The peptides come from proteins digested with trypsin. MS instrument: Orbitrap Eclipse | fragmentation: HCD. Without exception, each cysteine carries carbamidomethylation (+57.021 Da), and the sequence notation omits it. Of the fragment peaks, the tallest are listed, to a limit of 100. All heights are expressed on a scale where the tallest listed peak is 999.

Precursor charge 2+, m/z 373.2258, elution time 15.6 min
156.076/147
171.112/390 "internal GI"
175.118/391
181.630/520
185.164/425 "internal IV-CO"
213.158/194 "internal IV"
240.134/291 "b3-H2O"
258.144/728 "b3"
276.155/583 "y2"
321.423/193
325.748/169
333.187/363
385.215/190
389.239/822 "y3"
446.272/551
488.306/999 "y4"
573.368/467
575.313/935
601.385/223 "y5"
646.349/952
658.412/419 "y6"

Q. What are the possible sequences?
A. SGIVLEK
P(correct): 0.99

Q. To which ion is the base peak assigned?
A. The peak at m/z 488.306 is the ion y4, which here means the last 4 residues (VLEK), charge 1+.

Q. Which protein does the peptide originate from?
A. UDP-N-acetylglucosamine pyrophosphorylase (QRI1, P43123), residues 471 to 477.

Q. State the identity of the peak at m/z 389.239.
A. mz=389.239; ion=y3; description=the last 3 residues (LEK), charge 1+

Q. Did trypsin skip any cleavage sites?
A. There are none.